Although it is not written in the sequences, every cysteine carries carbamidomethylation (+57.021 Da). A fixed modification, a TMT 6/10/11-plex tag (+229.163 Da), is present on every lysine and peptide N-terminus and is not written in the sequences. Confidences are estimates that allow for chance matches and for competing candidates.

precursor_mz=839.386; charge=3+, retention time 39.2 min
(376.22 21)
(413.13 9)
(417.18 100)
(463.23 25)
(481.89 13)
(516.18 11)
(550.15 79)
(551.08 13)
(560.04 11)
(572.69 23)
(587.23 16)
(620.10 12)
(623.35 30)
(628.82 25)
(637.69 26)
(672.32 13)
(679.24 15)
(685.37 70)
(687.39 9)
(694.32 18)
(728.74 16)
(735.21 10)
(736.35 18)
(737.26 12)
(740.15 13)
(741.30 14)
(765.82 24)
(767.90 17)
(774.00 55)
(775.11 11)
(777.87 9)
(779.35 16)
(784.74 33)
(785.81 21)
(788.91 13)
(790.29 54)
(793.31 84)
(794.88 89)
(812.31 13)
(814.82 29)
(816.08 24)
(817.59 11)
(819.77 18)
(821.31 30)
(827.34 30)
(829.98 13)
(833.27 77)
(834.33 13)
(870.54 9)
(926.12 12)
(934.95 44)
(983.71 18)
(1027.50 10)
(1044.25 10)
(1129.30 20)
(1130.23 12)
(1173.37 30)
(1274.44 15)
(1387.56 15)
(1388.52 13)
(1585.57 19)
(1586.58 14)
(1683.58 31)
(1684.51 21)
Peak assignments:
ion	m/z
y1	376.22
y2	463.23
y3	550.15
y4	679.24
y5	736.35
y6	833.27
y6^2+	417.18
y7^2+	481.89
y8	1129.30
y10^2+	672.32
b4	687.39
b5	816.08
b7	1044.25
b8	1173.37
b9	1274.44
b9^2+	637.69
b10	1387.56
b10^2+	694.32
b11^2+	777.87
b12	1683.58
b15^2+	983.71
b16^2+	1027.50
y8-H3PO4^2+	516.18
y9-H3PO4^2+	572.69
y10-H3PO4^2+	623.35
y12-H2O^2+	784.74
b9-H2O^2+	628.82
b10-H2O^2+	685.37
b11-H3PO4^2+	728.74
b12-H3PO4	1585.57
b12-H3PO4^2+	793.31
b14-H3PO4^2+	870.54
b15-H3PO4^2+	934.95
y3 iso1	551.08
y6 iso1	834.33
y8 iso1	1130.23
b10 iso1	1388.52
b12 iso1	1684.51
Call: VENDENNETLS(+79.97)EPGESSK (firm)
Modified residues: phosphorylation on S11
Elemental formula: C94[13C]8H165N24[15N]2O45P
Share of listed intensity explained: 65%
Observed mass: 2515.136 Da

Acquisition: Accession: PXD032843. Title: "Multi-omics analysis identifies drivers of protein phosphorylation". organism=Mus musculus. The sample: strain: Collaborative Cross strains (mixed in multiplex); material: liver; treatment: fasted 6 hours; extract: Fe-NTA phosphopeptide enrichment; multiplexed samples: male and female mice of 58 Collaborative Cross strains plus pooled reference. Enzyme used for proteolysis: trypsin. Fragmentation used: CID. Expect fragment mass errors of up to 0.5 m/z.